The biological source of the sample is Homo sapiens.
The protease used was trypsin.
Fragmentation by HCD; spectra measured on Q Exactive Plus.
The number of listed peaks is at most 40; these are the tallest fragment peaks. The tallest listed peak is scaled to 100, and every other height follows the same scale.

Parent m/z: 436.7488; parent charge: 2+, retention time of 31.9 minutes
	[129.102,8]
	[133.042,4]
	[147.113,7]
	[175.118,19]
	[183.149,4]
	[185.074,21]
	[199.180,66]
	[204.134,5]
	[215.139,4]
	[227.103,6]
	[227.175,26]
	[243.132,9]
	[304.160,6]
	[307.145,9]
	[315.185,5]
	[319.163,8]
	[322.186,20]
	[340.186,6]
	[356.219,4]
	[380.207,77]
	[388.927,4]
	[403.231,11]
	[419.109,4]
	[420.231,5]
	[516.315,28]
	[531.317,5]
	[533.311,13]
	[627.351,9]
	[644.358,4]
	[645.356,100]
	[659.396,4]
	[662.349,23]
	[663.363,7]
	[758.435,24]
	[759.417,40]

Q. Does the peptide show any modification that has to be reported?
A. Reportable modification: yes; carbamidomethylation on C6.

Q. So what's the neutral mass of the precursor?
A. The expression (m/z − 1.00728) × 2 evaluates to 871.483 Da.

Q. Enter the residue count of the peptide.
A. Residues: 7.

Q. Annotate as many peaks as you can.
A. y6++ = 380.207, y6+ = 759.417, y5+ = 662.349, y4+ = 533.311, y2+ = 307.145, y1-H2O+ = 129.102, y1+ = 147.113, b3+ = 340.186, y3+ = 420.231, internal ELL = 356.219, immonium C(cam) = 133.042, a2+ = 183.149

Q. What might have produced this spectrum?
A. LPELLC[+57.0215]K
Match confidence: near certain, 99%

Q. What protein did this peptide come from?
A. Acetyl-CoA carboxylase 2 (ACACB, O00763), residues 360 to 366.

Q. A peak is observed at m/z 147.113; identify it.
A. Ion: y1+. m/z: 147.113. Corresponds to the last residue (K), charge 1+.